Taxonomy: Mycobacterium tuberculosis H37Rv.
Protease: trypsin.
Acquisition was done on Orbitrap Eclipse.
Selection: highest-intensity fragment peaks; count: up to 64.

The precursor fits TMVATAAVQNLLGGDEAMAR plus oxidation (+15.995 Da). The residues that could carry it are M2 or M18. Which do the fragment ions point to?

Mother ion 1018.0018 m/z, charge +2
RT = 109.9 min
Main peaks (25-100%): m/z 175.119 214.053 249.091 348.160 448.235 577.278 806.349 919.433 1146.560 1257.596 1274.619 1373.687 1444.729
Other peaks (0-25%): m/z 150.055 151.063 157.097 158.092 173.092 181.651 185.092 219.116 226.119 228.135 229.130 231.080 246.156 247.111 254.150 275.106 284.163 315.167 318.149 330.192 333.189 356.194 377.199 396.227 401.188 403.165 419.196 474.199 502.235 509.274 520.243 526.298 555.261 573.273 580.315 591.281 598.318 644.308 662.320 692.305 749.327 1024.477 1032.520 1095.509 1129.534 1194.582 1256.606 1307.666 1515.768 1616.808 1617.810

The modified residue is M2: TM(+15.99)VATAAVQNLLGGDEAMAR. ion(s): b2+ at 249.091, y5+ at 577.278 and y8+ at 806.349 | fits: M2 | does not fit: M18.

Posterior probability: 99%
Fragment assignments: 158.092 y1-NH3+, 173.092 int(AT), 175.119 y1+, 185.092 b2-CH4SO+, 219.116 int(M(+15.99)V-CO), 228.135 int(VQ), 229.130 y2-NH3+, 231.080 b2-H2O+, 246.156 y2+, 247.111 int(M(+15.99)V), 249.091 b2+, 284.163 b3-CH4SO+, 315.167 int(ATAA), 318.149 int(M(+15.99)VA), 348.160 b3+, 356.194 int(QNL), 377.199 y3+, 401.188 b4-H2O+, 403.165 int(EAMA), 419.196 b4+, 448.235 y4+, 502.235 b5-H2O+, 520.243 b5+, 573.273 b6-H2O+, 577.278 y5+, 591.281 b6+, 598.318 b7-CH4SO+, 644.308 b7-H2O+, 662.320 b7+, 692.305 y6+, 749.327 y7+, 806.349 y8+, 919.433 y9+, 1032.520 y10+, 1129.534 y11-NH3+, 1146.560 y11+, 1256.606 y12-H2O+, 1257.596 y12-NH3+, 1274.619 y12+, 1373.687 y13+, 1444.729 y14+, 1515.768 y15+, 1616.808 y16+, 1617.810 y16+ iso1